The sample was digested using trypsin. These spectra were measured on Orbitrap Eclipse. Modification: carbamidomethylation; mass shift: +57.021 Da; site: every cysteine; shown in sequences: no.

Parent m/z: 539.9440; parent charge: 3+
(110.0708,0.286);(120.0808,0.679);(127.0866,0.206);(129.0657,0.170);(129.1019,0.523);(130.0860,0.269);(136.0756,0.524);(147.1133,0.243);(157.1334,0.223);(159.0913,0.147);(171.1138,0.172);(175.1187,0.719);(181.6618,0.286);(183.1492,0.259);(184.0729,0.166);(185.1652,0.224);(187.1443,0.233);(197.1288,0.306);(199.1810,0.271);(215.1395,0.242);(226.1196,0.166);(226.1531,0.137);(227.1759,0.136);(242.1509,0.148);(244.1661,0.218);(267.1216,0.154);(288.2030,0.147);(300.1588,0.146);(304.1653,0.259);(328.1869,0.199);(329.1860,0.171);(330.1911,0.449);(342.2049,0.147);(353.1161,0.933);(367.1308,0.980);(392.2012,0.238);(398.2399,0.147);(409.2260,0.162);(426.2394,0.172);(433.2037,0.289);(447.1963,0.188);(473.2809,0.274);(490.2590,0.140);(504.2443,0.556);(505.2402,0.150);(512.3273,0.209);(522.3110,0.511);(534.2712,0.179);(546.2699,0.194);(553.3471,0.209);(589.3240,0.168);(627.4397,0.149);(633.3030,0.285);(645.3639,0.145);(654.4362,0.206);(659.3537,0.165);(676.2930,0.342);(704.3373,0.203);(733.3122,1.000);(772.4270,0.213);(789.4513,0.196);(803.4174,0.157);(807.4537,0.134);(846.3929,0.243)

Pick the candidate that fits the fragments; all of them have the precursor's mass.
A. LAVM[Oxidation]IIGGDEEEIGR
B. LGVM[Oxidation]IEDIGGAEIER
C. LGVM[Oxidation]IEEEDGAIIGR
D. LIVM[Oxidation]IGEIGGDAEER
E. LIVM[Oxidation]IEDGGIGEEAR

Select D (LIVM[Oxidation]IGEIGGDAEER). In terms of matched b and y ions, the counts are 1 for A, 4 for B, 3 for C, 10 for D and 4 for E.

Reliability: 0.99
Labelled peaks: y7 733.3122, y1 175.1187, y4 504.2443, y6 676.2930, y3 433.2037, b4 473.2809, a2 199.1810, y2 304.1653, y8 846.3929, b7 772.4270, parent-17^3+ 534.2712, b2 227.1759